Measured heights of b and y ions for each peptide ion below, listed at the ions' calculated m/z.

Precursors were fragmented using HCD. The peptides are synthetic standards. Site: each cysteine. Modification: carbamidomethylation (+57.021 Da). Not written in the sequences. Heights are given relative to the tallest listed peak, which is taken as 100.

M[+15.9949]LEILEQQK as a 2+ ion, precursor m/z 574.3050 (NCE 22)
[147.113] 10 <y1>
[261.127] 100 <b2>
[275.171] 10 <y2>
[390.169] 75 <b3>
[403.230] 19 <y3>
[444.245] 1 <y7 2+>
[503.253] 42 <b4>
[532.273] 53 <y4>
[616.337] 20 <b5>
[645.357] 80 <y5>
[745.380] 10 <b6>
[758.441] 79 <y6>
[873.439] 4 <b7>
[887.483] 99 <y7>
[1000.567] 10 <y8>
[1001.497] 7 <b8>

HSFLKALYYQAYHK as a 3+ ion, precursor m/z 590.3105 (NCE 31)
[147.113] 100 <y1>
[225.098] 38 <b2>
[284.172] 39 <y2>
[342.695] 17 <b6 2+>
[372.167] 18 <b3>
[399.237] 20 <b7 2+>
[405.201] 4 <y6 2+>
[447.235] 21 <y3>
[480.769] 6 <b8 2+>
[485.251] 36 <b4>
[486.732] 6 <y7 2+>
[518.272] 35 <y4>
[543.274] 5 <y8 2+>
[562.300] 8 <b9 2+>
[613.346] 21 <b5>
[642.840] 5 <y10 2+>
[646.331] 26 <y5>
[661.848] 7 <b11 2+>
[684.383] 13 <b6>
[743.380] 7 <b12 2+>
[772.917] 7 <y12 2+>
[797.467] 13 <b7>
[809.394] 79 <y6>
[811.909] 8 <b13 2+>
[816.433] 24 <y13 2+>
[960.530] 5 <b8>
[972.457] 68 <y7>
[1085.542] 14 <y8>
[1156.579] 14 <y9>

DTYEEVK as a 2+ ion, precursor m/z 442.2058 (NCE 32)
[147.113] 66 <y1>
[217.082] 33 <b2>
[246.181] 63 <y2>
[375.224] 31 <y3>
[504.266] 66 <y4>
[667.330] 100 <y5>
[768.377] 4 <y6>